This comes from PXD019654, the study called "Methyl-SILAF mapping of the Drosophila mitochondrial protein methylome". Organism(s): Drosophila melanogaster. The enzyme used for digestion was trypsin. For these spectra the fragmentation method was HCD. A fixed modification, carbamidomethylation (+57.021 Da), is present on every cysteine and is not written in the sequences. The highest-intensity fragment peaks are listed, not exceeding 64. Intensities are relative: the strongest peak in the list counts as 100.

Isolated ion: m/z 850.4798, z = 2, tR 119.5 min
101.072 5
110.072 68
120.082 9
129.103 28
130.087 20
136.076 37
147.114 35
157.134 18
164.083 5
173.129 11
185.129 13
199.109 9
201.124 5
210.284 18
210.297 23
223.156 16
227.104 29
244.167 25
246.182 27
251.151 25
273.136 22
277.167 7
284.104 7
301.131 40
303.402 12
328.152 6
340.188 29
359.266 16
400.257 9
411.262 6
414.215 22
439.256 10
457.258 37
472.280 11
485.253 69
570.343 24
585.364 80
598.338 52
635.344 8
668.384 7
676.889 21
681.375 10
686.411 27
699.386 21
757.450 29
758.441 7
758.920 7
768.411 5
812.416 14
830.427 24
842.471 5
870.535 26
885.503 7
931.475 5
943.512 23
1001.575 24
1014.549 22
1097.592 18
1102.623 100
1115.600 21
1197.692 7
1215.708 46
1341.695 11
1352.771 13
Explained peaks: 147.114 is y1, 246.182 is y2, 359.266 is y3, 585.364 is y5, 686.411 is y6, 757.450 is y7, 870.535 is y8, 1001.575 is y9, 1102.623 is y10, 1215.708 is y11, 1352.771 is y12, 676.889 is y12(2+), 185.129 is b2, 485.253 is b4, 598.338 is b5, 699.386 is b6, 830.427 is b7, 943.512 is b8, 1014.549 is b9, 1115.600 is b10, 1341.695 is b12, 129.103 is y1-H2O, 130.087 is y1-NH3, 1197.692 is y11-H2O, 681.375 is b6-H2O, 812.416 is b7-H2O, 1097.592 is b10-H2O, 157.134 is a2, 457.258 is a4, 570.343 is a5, 199.109 is int(TP), 223.156 is int(HL-CO), 227.104 is int(PE), 251.151 is int(HL), 273.136 is int(YH-CO), 301.131 is int(YH), 328.152 is int(TPE), 340.188 is int(PEL), 414.215 is int(IYH), 439.256 is int(PELV), 110.072 is immonium H, 136.076 is immonium Y
Plausible peptides:
  AIYHLTMLATPELVK	99%
PTMs: none
Molecular formula: C79H130N18O21S
Share of listed intensity explained: 85%
Order not fixed by the main ion series: A1-I2, P11-E12